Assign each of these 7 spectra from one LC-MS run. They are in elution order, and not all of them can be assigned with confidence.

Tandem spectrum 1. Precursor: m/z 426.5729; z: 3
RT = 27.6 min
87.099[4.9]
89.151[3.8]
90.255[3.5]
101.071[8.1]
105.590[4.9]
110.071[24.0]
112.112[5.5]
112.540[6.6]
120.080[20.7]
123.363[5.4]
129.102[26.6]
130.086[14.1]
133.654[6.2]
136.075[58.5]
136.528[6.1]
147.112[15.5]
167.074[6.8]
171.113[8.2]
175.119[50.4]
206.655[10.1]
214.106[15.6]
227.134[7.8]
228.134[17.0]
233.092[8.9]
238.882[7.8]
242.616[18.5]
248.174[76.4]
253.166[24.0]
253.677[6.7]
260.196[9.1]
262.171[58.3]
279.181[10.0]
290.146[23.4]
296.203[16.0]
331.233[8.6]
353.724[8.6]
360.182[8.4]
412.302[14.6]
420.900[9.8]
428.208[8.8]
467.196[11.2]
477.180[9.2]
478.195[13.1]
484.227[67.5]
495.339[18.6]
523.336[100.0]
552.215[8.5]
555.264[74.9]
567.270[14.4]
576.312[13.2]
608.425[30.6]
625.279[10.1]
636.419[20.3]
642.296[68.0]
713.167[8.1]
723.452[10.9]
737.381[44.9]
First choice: [Delta:H(2)C(2)]-IRVQISAGHDR (prob. 80%)
Matched peaks: [(175.119, "y1"), (290.146, "y2"), (214.106, "y3(2+)"), (484.227, "y4"), (242.616, "y4(2+)"), (555.264, "y5"), (642.296, "y6"), (523.336, "b4"), (262.171, "b4(2+)"), (636.419, "b5"), (723.452, "b6"), (467.196, "y4-NH3"), (279.181, "b2-NH3"), (253.166, "b4-H2O(2+)"), (112.112, "a1"), (495.339, "a4"), (608.425, "a5"), (420.900, "p-NH3(3+)"), (228.134, "internal VQ"), (101.071, "imm. Q"), (110.071, "imm. H")]

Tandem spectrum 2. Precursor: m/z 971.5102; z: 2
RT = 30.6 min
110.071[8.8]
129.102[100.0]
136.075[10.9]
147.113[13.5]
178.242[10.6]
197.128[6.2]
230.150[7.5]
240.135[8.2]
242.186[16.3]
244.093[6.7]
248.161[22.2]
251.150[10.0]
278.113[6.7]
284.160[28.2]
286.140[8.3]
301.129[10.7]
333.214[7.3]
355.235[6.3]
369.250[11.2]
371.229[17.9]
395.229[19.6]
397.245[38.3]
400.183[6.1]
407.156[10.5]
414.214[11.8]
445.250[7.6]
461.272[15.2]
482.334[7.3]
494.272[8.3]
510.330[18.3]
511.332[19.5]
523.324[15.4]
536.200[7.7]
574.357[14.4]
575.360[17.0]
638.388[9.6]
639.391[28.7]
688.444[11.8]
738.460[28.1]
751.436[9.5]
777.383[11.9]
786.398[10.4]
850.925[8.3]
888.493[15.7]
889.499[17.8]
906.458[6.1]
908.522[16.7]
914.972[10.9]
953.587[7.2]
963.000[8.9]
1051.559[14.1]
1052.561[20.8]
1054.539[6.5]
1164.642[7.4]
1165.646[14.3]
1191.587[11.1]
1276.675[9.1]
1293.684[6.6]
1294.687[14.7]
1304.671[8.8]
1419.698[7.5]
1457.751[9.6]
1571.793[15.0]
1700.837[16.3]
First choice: LKEN[Deamidated]YEIYHLDKFTK (prob. 75%); else LKENYEIYHLDKFTK picked at isotope +1 (prob. 15%)
The extra dalton could be deamidation or an isotope peak.
Matched peaks (first sequence): [(147.113, "y1"), (248.161, "y2"), (395.229, "y3"), (523.324, "y4"), (751.436, "y6"), (888.493, "y7"), (1051.559, "y8"), (1164.642, "y9"), (1293.684, "y10"), (1571.793, "y12"), (786.398, "y12(2+)"), (1700.837, "y13"), (242.186, "b2"), (371.229, "b3"), (129.102, "y1-H2O"), (230.150, "y2-H2O"), (777.383, "y12-H2O(2+)"), (906.458, "y14-NH3(2+)"), (963.000, "p-NH3(2+)"), (414.214, "internal IYH"), (494.272, "internal HLDK"), (110.071, "imm. H"), (136.075, "imm. Y"), (889.499, "y7 M+1")]

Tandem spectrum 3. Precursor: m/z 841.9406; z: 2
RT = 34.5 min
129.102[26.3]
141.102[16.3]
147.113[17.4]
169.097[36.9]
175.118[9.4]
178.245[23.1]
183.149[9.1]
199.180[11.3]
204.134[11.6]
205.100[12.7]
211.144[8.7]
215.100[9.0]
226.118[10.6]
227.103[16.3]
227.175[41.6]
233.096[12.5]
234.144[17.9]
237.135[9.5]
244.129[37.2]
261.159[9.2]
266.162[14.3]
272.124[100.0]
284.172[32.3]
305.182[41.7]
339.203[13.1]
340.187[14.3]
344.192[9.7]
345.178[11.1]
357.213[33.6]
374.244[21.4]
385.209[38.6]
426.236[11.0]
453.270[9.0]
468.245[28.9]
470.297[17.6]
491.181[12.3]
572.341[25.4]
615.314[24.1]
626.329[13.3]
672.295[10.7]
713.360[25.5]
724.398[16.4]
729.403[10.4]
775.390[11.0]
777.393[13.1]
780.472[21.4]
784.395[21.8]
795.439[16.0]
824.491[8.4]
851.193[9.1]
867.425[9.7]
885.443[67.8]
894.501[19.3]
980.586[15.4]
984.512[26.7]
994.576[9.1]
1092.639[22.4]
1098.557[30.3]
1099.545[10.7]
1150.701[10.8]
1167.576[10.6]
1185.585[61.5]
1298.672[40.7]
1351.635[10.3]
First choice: N[Deamidated]GVILSNVTASQDVHK (prob. 95%)
Calculated monoisotopic mass: 1681.8635 Da
Precursor mass error: +1.9 ppm
From protein: tRNA N6-adenosine threonylcarbamoyltransferase (tsaD, A0A1P8JN49)
Residues: 26-41
Residues the ladder does not order: N1-V3, Q12-V14
Matched peaks: [(147.113, "y1"), (284.172, "y2"), (626.329, "y5"), (713.360, "y6"), (784.395, "y7"), (885.443, "y8"), (984.512, "y9"), (1098.557, "y10"), (1185.585, "y11"), (1298.672, "y12"), (272.124, "b3"), (385.209, "b4"), (129.102, "y1-H2O"), (266.162, "y2-H2O"), (867.425, "y8-H2O"), (1167.576, "y11-H2O"), (244.129, "a3"), (357.213, "a4"), (199.180, "internal IL-CO"), (227.175, "internal IL"), (237.135, "internal VH")]

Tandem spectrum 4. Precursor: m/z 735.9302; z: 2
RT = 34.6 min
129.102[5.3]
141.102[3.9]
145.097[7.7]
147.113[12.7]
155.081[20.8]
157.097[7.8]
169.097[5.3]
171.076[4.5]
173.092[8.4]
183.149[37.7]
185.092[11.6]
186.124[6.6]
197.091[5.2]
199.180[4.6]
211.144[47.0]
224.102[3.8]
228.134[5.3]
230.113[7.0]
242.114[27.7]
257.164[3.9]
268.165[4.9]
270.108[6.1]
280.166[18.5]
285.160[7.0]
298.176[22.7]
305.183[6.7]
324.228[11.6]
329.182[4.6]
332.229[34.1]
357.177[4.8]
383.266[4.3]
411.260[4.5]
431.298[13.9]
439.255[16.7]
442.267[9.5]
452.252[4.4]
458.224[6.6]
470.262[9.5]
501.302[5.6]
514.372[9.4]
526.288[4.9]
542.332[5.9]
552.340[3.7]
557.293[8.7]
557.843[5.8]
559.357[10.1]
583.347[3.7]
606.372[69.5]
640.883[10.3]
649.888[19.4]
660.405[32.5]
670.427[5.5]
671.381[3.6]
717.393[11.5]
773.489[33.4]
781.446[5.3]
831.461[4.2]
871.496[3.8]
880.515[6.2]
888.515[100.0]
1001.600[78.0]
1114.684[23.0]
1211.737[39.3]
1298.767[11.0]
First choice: ATSPLIDLTQVK[Carbamidomethyl]K (prob. 90%)
Calculated monoisotopic mass: 1469.8453 Da
Precursor mass error: +0.3 ppm
Residues the ladder does not order: A1-T2
Matched peaks: [(147.113, "y1"), (332.229, "y2"), (431.298, "y3"), (559.357, "y4"), (660.405, "y5"), (773.489, "y6"), (888.515, "y7"), (1001.600, "y8"), (501.302, "y8(2+)"), (1114.684, "y9"), (557.843, "y9(2+)"), (1211.737, "y10"), (606.372, "y10(2+)"), (1298.767, "y11"), (649.888, "y11(2+)"), (173.092, "b2"), (357.177, "b4"), (470.262, "b5"), (583.347, "b6"), (129.102, "y1-H2O"), (542.332, "y4-NH3"), (871.496, "y7-NH3"), (640.883, "y11-H2O(2+)"), (155.081, "b2-H2O"), (242.114, "b3-H2O"), (452.252, "b5-H2O"), (145.097, "a2"), (329.182, "a4"), (442.267, "a5"), (157.097, "internal SP-CO"), (183.149, "internal PL-CO"), (185.092, "internal SP"), (211.144, "internal PL"), (228.134, "internal QV"), (230.113, "internal TQ"), (280.166, "internal SPL-H2O"), (298.176, "internal SPL"), (324.228, "internal PLI"), (411.260, "internal SPLI"), (439.255, "internal PLID"), (458.224, "internal DLTQ"), (552.340, "internal PLIDL")]

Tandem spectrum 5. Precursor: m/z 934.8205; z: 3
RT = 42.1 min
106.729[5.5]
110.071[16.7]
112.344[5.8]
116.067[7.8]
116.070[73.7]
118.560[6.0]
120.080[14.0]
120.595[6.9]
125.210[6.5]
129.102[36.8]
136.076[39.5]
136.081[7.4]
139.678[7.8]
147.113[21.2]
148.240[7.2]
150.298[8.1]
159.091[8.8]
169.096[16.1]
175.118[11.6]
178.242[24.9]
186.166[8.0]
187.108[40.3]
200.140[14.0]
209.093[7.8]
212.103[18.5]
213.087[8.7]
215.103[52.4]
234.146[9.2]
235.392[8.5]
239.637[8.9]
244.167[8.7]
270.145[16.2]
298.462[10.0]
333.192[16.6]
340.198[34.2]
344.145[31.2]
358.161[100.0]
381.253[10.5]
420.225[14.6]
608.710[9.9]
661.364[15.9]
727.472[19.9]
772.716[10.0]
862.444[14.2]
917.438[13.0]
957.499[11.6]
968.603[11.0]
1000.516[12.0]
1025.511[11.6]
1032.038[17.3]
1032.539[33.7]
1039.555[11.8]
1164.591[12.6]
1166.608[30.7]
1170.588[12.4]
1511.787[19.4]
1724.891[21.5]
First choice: EVEIPATPNKPN[Deamidated]GGSTGLHQIQLSWK (prob. 85%)
Calculated monoisotopic mass: 2801.4348 Da
Precursor mass error: +1.7 ppm
Residues the ladder does not order: E1-E3, P5-T7, P8-K10, P11-N12, G13-L18, H19-I21, Q22-L23
Matched peaks: [(147.113, "y1"), (333.192, "y2"), (420.225, "y3"), (661.364, "y5"), (1039.555, "y8"), (1511.787, "y14"), (862.444, "y16(2+)"), (1032.038, "y19(2+)"), (1166.608, "y22(2+)"), (358.161, "b3"), (129.102, "y1-H2O"), (270.145, "internal PAT"), (340.198, "internal PNK"), (110.071, "imm. H"), (159.091, "imm. W"), (1032.539, "y19(2+) M+1")]

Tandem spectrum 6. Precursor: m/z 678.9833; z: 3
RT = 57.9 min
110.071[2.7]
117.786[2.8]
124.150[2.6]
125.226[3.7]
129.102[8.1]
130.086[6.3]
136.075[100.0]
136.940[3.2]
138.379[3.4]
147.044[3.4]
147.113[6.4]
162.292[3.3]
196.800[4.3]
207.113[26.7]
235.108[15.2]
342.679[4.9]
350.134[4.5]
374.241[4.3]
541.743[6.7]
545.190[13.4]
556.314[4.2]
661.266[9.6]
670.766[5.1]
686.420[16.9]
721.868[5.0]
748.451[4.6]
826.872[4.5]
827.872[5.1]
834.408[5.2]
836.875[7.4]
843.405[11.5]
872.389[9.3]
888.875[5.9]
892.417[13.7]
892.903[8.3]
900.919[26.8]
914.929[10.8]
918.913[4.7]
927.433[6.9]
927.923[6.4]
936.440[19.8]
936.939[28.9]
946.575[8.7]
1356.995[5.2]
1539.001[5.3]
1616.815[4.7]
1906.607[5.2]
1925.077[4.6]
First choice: YADNETLEDFILQAGGLK with a calcium ion in place of two protons (+37.947 Da) (unlocalised) (prob. 40%)
Matched peaks: [(147.113, "y1"), (374.241, "y4"), (686.420, "y7"), (946.575, "y9"), (721.868, "y13(2+)"), (843.405, "y15(2+)"), (900.919, "y16(2+)"), (936.440, "y17(2+)"), (235.108, "b2"), (350.134, "b3"), (129.102, "y1-H2O"), (130.086, "y1-NH3"), (556.314, "y6-NH3"), (834.408, "y15-H2O(2+)"), (927.433, "y17-H2O(2+)"), (927.923, "y17-NH3(2+)"), (207.113, "a2"), (136.075, "imm. Y"), (936.939, "y17(2+) M+1")]

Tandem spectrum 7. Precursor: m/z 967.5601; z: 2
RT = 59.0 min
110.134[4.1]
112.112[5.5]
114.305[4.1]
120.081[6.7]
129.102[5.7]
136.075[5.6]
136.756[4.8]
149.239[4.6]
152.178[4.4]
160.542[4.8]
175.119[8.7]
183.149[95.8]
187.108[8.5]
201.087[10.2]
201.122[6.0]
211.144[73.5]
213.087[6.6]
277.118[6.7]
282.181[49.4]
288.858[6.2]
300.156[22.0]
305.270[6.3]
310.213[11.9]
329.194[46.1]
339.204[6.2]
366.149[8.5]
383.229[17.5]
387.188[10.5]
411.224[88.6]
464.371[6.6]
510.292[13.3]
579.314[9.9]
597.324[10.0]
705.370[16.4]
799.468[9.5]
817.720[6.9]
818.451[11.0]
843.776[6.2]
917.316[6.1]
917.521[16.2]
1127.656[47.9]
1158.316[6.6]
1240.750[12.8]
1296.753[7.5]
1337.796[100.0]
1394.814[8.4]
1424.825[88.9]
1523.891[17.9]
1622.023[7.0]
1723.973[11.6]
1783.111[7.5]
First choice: [Delta:H(2)C(2)]-AIAEVSPLPIVLYNVPGR (prob. 85%)
Calculated monoisotopic mass: 1933.1037 Da
Precursor mass error: +1.0 ppm
From protein: 4-hydroxy-tetrahydrodipicolinate synthase (dapA, A0A2M8M7C7)
Residues: 124-141
Residues the ladder does not order: A1-I2, P9-I10, Y13-V15, P16-G17
Matched peaks: [(175.119, "y1"), (329.194, "y3"), (705.370, "y6"), (818.451, "y7"), (917.521, "y8"), (1127.656, "y10"), (1240.750, "y11"), (1337.796, "y12"), (1424.825, "y13"), (1523.891, "y14"), (1723.973, "y16"), (211.144, "b2"), (282.181, "b3"), (411.224, "b4"), (510.292, "b5"), (597.324, "b6"), (579.314, "b6-H2O"), (183.149, "a2"), (383.229, "a4"), (187.108, "internal VS"), (201.087, "internal AE"), (300.156, "internal AEV"), (310.213, "internal PIV"), (387.188, "internal AEVS"), (136.075, "imm. Y")]

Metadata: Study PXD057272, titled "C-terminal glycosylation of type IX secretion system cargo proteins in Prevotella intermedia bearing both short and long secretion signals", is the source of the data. Source organism: Prevotella intermedia ATCC 25611 = DSM 20706. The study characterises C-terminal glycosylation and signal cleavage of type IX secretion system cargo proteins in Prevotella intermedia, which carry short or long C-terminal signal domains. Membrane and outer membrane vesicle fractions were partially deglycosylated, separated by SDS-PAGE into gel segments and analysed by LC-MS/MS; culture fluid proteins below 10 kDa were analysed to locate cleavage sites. Sample details: strain: ATCC 25611; medium: brain-heart infusion and tryptic soy broth with hemin, vitamin K and cysteine; time: 24 h growth. Proteolysis: trypsin. Analysis was carried out on Orbitrap Fusion Lumos.